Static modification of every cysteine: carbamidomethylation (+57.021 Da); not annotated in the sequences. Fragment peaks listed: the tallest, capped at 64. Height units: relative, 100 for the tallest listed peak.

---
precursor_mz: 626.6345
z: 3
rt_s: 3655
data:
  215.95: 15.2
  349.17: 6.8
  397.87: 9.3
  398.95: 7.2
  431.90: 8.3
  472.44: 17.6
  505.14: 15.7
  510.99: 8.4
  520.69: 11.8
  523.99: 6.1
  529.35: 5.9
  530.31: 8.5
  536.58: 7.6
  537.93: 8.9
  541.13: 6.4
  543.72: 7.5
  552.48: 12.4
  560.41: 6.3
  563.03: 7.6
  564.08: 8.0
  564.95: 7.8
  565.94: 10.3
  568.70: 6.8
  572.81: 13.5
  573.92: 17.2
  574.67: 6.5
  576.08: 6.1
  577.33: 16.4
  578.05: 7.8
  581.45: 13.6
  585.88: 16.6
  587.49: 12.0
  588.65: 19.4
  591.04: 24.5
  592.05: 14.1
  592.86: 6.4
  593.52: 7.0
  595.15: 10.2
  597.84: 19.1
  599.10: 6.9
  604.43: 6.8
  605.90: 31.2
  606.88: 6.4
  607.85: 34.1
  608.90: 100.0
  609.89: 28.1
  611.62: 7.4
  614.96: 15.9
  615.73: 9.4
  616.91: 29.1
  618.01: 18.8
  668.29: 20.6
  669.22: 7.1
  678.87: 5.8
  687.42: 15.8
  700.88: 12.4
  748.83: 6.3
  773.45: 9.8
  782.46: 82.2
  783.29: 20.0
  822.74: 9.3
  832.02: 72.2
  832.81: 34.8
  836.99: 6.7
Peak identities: b2 or y2-H2O (215.95), y3 (349.17), y8^2 (472.44), y5 (505.14), b5-NH3 (576.08), b10^2 (605.90), y6 (668.29), y6 isotope (669.22), b11^2 (687.42), y12^2 (700.88), y13^2 (782.46), b14^2 or y14-H2O^2 (822.74), y14^2 (832.02)
Match: TNVYDKVDFQYGVDSK
How sure: 0.99
Calculated monoisotopic mass: 1876.8843 Da
Precursor mass error: -1.4 ppm
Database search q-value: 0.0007
Observed mass: 1876.882 Da

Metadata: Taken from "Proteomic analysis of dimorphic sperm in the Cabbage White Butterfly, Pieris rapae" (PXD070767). The sample was obtained from Pieris rapae rapae. Recorded for this sample: health: wild-caught adult male. Protein digestion was performed with trypsin. The fragmentation method was CID, and the measurements were made on Orbitrap Fusion Lumos. Fragments were measured at unit resolution, so match them within 0.5 m/z.